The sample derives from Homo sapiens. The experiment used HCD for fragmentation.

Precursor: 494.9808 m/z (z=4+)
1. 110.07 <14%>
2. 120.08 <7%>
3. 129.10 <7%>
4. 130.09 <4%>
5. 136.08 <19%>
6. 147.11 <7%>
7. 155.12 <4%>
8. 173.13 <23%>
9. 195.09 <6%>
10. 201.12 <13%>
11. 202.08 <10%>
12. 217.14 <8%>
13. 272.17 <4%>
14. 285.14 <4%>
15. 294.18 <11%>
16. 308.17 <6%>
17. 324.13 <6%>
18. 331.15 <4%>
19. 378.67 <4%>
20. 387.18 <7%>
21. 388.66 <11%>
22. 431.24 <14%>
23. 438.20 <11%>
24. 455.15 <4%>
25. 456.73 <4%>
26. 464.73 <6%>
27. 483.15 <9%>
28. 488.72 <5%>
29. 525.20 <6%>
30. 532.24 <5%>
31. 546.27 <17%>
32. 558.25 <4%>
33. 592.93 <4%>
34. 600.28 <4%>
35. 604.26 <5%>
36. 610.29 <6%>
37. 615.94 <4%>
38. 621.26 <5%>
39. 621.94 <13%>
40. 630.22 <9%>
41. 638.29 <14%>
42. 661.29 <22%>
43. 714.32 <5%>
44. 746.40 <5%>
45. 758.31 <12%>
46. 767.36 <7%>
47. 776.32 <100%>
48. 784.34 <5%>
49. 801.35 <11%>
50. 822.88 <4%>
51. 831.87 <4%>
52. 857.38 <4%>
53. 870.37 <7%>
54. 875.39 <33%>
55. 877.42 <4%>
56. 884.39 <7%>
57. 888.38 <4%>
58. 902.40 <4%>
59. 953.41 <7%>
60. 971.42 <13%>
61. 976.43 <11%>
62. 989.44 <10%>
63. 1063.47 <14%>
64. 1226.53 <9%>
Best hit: LSNEGHIYSTVDDDHFK, probability 0.99
Modifications: none
Chemical formula: C86H125N23O31
Mass error: +1.5 ppm
Matched intensity: 74%
Backbone bonds with an ion: 15 of 16
Source protein: Replication protein A 32 kDa subunit (RPA2, P15927)
Location: 249-265
Taxon: Homo sapiens
Precursor neutral mass: 1975.894 Da
Residues whose order the peaks leave open: G5-H6
Peak identities: 776.32 (y6), 875.39 (y7), 173.13 (a2), 661.29 (y5), 136.08 (immonium Y), 546.27 (y4), 431.24 (y3), 638.29 (b6), 110.07 (immonium H), 1063.47 (y9), 201.12 (b2), 621.94 (y16 3+), 758.31 (y6-H2O), 438.20 (y7 2+), 294.18 (y2), 388.66 (y6 2+), 976.43 (y8), 202.08 (int. SN), 1226.53 (y10), 483.15 (int. DDDH), 129.10 (y1-H2O), 767.36 (y13 2+), 147.11 (y1), 120.08 (immonium F), 610.29 (a6), 195.09 (int. GH), 324.13 (int. EGH), 308.17 (int. GHI), 532.24 (y9 2+), 621.26 (b6-NH3), 488.72 (y8 2+), 831.87 (y14 2+), 857.38 (y7-H2O), 331.15 (y5 2+), 285.14 (int. HF), 592.93 (y15 3+), 130.09 (y1-NH3)